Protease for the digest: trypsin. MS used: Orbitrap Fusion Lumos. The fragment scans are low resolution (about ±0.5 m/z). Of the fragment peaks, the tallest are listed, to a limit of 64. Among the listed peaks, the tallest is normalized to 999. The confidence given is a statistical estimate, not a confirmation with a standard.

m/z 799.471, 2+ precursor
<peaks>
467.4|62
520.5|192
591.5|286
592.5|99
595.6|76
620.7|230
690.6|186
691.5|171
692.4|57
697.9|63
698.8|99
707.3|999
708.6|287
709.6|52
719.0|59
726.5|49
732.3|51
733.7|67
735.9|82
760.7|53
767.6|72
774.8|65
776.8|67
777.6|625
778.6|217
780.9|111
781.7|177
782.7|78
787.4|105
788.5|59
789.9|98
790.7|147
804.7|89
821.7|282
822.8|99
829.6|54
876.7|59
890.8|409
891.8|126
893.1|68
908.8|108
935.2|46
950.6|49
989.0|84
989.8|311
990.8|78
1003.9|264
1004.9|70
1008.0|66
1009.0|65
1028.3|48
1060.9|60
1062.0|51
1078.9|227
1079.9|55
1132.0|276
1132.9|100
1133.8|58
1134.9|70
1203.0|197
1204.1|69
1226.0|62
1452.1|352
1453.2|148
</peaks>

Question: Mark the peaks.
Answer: y4 (520.5) | y5 +A (591.5) | y6 +V (690.6) | y7 +S (777.6) | y8 +L (890.8) | y9 +I (1003.9) | y10 +Q (1132.0) | y11 +A (1203.0) | y13(2+) +PL (707.3) | b5 (467.4) | b6 +Q (595.6) | b7 +I (708.6) | b8 +L (821.7) | b9 +S (908.8) | b11 +VA (1078.9) | b12 +M(+15.99) (1226.0) | b14 +LL (1452.1) | y7-17 (760.7) | b8-17 (804.7) | b10-18 (989.8) | b11-18 (1060.9) | precursor-18(2+) (790.7) | y5 13C (592.5) | b7 13C (709.6) | y7 13C (778.6) | b8 13C (822.8) | y8 13C (891.8) | y9 13C (1004.9) | b11-18 13C (1062.0) | b11 13C (1079.9) | y10 13C (1132.9) | y11 13C (1204.1) | b14 13C (1453.2)

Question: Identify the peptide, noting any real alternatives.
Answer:
1. ANPLAQILSVAM(+15.99)LLK, 0.99

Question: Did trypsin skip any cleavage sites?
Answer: None.

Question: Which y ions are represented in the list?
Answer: y4, y5, y6, y7, y8, y9, y10, y11 and y13.

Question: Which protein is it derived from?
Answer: 3-isopropylmalate dehydrogenase (SELMODRAFT_159446, D8SYE8), residues 331 to 345; it is shared, with other genes numbering 1.